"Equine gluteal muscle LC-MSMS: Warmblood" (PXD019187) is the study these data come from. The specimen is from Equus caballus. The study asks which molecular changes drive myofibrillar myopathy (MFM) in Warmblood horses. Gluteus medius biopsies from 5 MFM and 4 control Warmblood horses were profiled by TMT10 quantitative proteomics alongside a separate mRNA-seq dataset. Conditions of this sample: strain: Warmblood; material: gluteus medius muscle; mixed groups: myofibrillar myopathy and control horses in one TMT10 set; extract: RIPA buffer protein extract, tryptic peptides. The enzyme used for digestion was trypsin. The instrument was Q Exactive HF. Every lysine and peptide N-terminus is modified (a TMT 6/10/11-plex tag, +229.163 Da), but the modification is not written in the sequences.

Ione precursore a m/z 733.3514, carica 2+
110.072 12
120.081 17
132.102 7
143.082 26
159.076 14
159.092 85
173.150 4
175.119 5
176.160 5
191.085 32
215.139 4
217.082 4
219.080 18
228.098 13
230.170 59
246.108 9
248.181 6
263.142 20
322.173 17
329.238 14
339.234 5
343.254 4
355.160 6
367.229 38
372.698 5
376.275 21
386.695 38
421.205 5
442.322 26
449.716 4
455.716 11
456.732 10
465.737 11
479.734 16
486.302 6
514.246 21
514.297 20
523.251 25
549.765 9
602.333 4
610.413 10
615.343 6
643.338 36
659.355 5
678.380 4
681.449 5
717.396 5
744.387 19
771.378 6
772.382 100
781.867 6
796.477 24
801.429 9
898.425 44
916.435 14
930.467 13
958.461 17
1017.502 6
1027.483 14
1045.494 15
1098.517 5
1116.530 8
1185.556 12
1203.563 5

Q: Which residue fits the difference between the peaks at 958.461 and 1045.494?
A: The two peaks differ by 87.033; this matches serine (S), residue mass 87.032.

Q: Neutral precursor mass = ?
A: The expression (m/z − 1.00728) × 2 evaluates to 1464.688 Da.

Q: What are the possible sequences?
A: HFEEWSASML
Assignment confidence: confident

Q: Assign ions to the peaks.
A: 132.102 [y1], 263.142 [y2], 367.229 [b1], 514.297 [b2], 643.338 [b3], 772.382 [b4], 958.461 [b5], 479.734 [b5²⁺], 1045.494 [b6], 523.251 [b6²⁺], 1116.530 [b7], 1203.563 [b8], 1027.483 [b6-H2O], 514.246 [b6-H2O²⁺], 1098.517 [b7-H2O], 549.765 [b7-H2O²⁺], 1185.556 [b8-H2O], 339.234 [a1], 486.302 [a2], 615.343 [a3], 744.387 [a4], 930.467 [a5], 1017.502 [a6], 159.076 [internal SA], 191.085 [internal SM-CO], 219.080 [internal SM], 228.098 [internal SAS-H2O], 246.108 [internal SAS], 110.072 [imm(H)], 120.081 [imm(F)], 159.092 [imm(W)], 230.170 [cleaved tag]

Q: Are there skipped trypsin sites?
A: The peptide contains none.